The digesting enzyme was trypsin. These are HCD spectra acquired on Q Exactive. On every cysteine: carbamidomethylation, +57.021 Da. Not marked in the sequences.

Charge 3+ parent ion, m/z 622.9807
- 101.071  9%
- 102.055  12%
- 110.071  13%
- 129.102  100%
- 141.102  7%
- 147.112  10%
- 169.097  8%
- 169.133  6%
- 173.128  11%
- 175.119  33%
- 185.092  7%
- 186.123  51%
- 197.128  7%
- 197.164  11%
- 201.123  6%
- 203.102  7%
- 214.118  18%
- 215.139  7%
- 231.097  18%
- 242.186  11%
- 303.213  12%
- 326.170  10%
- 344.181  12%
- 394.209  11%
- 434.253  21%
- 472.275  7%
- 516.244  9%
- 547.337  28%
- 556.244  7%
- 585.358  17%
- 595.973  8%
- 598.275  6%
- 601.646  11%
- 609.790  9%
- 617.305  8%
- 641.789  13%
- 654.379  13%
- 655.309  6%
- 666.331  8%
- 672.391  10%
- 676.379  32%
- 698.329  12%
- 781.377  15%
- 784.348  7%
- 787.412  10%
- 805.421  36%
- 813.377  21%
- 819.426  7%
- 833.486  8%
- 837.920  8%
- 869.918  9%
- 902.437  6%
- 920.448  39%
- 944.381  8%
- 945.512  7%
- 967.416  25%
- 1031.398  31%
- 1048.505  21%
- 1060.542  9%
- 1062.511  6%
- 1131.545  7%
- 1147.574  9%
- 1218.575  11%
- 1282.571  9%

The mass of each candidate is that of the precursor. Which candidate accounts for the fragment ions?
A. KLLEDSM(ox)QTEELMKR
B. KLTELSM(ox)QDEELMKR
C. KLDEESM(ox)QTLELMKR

Which one? B, KLTELSM(ox)QDEELMKR.

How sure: 99%
Annotation:
y1 +R 175.12
y2 +K 303.21
y3 +M 434.25
y4 +L 547.34
y5 +E 676.38
y6 +E 805.42
y7 +D 920.45
y8 +Q 1048.51
y9(2+) +M(ox) 598.28
y10 +S 1282.57
y10(2+) 641.79
y11(2+) +L 698.33
y13(2+) +TE 813.38
y14(2+) +L 869.92
b2 +KL 242.19
b4 +TE 472.28
b5 +L 585.36
b6 +S 672.39
b7 +M(ox) 819.43
b9 +QD 1062.51
y6-H2O 787.41
y6-H2O(2+) 394.21
y7-H2O 902.44
y8-NH3(2+) 516.24
y9-CH4SO 1131.55
y10-CH4SO 1218.58
y10-CH4SO(2+) 609.79
y11-CH4SO(2+) 666.33
y13-CH4SO(2+) 781.38
y14-CH4SO(2+) 837.92
b6-H2O 654.38
parent-CH4SO(3+) 601.65
parent-NH3(3+) 617.31
int(LS-CO) 173.13
int(LT-H2O) 197.13
int(LS) 201.12
int(TE-CO) 203.10
int(LT) 215.14
int(TE) 231.10
int(LTE-H2O) 326.17
int(LTE) 344.18
immonium Q 101.07
immonium E 102.06
Likely interfering peptide: NVSCEVDM(ox)FK/2 at m/z 622.77, with y1 147.11, b2 214.12, y4 556.24, y5 655.31, y6 784.35, y7 944.38